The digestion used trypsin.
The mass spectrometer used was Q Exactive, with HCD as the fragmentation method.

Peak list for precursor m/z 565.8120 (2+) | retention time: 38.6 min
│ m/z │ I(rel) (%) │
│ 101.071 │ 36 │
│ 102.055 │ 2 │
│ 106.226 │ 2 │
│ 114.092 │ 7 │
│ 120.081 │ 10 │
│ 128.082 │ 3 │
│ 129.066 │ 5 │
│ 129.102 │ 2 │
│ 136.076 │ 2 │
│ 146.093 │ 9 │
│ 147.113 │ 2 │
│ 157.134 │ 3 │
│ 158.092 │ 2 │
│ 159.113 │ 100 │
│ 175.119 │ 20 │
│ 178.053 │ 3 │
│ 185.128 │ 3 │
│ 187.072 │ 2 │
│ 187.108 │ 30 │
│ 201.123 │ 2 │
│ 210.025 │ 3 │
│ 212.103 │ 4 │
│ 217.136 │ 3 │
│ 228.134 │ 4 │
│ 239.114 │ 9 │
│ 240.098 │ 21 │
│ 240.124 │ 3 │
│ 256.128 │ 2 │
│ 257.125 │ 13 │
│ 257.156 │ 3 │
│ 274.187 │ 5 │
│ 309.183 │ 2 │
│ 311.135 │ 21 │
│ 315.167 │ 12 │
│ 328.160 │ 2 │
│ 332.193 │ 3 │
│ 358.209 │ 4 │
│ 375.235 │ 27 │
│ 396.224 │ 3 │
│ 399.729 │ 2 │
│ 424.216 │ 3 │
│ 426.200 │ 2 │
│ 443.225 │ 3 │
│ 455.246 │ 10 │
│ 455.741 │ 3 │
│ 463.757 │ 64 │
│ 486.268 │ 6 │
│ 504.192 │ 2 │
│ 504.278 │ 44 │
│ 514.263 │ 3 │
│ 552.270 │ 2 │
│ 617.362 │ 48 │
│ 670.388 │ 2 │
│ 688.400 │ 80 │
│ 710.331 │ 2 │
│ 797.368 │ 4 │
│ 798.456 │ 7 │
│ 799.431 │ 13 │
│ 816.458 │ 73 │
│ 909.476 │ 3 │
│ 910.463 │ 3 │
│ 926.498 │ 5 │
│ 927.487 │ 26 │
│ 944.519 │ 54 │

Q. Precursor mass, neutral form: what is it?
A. Multiplying (m/z − 1.00728) by 2 gives a neutral mass of 1129.609 Da.

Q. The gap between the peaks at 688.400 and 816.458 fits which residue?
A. A residue mass of 128.059, that of glutamine (Q), matches the observed gap of 128.058.

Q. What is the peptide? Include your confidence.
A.
1) SVQQALETVR	99%

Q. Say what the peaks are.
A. 175.12 (y1); 274.19 (y2); 375.24 (y3); 504.28 (y4); 617.36 (y5); 309.18 (y5^2); 688.40 (y6); 816.46 (y7); 944.52 (y8); 187.11 (b2); 315.17 (b3); 443.23 (b4); 514.26 (b5); 158.09 (y1-NH3); 358.21 (y3-NH3); 486.27 (y4-H2O); 670.39 (y6-H2O); 799.43 (y7-NH3); 399.73 (y7-H2O^2); 926.50 (y8-H2O); 927.49 (y8-NH3); 463.76 (y8-H2O^2); 426.20 (b4-NH3); 159.11 (a2); 157.13 (AL-CO internal); 185.13 (AL internal); 201.12 (TV internal); 228.13 (VQ internal); 257.13 (QQ internal); 328.16 (QQA internal); 101.07 (immonium Q); 102.06 (immonium E)

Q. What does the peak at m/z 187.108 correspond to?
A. Peak m/z 187.108 -> b2: the first 2 residues (SV), charge 1+.

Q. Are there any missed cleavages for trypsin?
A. Missed cleavages: none.

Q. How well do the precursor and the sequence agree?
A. Since the calculated m/z is 565.8118, the error works out to +0.3 ppm.

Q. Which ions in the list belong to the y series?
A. y1, y2, y3, y4, y5, y6, y7 and y8.